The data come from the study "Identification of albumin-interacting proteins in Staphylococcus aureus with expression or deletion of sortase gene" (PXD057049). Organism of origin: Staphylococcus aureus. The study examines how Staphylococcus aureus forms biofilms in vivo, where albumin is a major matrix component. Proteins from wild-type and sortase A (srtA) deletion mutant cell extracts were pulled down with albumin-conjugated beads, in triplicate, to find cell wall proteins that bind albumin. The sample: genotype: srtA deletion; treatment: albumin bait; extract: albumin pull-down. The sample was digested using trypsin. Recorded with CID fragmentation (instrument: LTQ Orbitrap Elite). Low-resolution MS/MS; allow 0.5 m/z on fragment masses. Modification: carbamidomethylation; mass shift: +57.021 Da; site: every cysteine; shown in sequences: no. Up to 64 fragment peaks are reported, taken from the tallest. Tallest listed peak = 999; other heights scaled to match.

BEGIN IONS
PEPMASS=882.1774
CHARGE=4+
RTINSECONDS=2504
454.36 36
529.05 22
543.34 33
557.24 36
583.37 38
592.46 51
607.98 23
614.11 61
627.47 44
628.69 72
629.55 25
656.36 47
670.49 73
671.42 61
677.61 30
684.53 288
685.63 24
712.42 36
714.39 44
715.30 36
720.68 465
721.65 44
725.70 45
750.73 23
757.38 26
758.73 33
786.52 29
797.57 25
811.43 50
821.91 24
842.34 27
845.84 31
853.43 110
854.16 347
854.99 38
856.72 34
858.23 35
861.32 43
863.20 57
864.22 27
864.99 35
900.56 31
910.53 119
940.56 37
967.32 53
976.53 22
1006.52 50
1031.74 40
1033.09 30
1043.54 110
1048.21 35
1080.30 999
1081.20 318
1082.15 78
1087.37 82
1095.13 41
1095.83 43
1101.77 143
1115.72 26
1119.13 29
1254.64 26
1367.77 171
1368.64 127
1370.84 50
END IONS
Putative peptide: SHCIAE[Methyl]VEKDAIPENLPPLTADFAEDKDVCK, less likely, 30%
Fragment ions:
684.53 b12 2+
712.42 b6
720.68 y19 3+
811.43 b7
853.43 y15 2+
940.56 b8
1031.74 y18 2+
1080.30 y19 2+
1254.64 b11
1367.77 b12
1368.64 b12 iso1